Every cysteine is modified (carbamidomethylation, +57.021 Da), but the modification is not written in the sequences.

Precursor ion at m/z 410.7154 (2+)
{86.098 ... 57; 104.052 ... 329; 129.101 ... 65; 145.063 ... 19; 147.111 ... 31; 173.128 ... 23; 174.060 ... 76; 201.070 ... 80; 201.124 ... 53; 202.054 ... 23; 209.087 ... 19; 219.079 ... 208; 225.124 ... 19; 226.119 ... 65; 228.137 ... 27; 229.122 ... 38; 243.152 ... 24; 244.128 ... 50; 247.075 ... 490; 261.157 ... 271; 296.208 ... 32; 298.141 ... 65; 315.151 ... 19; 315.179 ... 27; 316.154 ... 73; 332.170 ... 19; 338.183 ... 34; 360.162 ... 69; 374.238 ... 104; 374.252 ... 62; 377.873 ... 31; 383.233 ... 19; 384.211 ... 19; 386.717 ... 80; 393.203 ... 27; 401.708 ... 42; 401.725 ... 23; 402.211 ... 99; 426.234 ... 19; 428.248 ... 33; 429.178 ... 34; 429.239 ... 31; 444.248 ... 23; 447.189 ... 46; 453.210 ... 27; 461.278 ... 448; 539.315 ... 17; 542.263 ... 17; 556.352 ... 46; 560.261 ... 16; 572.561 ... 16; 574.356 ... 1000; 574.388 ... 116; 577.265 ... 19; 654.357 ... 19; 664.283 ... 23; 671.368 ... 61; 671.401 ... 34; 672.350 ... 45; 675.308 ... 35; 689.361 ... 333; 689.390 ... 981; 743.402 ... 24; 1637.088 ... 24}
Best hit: MDLSINK
Match confidence: very strong
Molecular formula: C34H61N9O12S
Error: +0.3 ppm
Explained intensity: 74%
Bonds covered: 6 of 6
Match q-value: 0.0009
Observed mass: 819.416 Da
Order taken from the database: none
Fragment assignments:
86.098 → immonium L/I
104.052 → immonium M
147.111 → y1
173.128 → int LS-CO
201.124 → int LS
219.079 → a2
228.137 → int IN
244.128 → y2-NH3
247.075 → b2
261.157 → y2
298.141 → int DLS-H2O
316.154 → int DLS
332.170 → a3
360.162 → b3
374.238 → y3
401.708 → precursor-H2O^2
428.248 → int LSIN
429.178 → b4-H2O
444.248 → y4-NH3
447.189 → b4
461.278 → y4
542.263 → b5-H2O
556.352 → y5-H2O
574.356 → y5
671.368 → y6-H2O
672.350 → y6-NH3
689.390 → y6

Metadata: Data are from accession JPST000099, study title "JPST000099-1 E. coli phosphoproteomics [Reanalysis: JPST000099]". The sample was prepared from Escherichia coli. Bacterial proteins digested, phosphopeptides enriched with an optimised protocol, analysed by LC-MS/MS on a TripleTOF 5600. Enzymatic digestion was performed using trypsin. The mass spectrometer was TripleTOF 5600.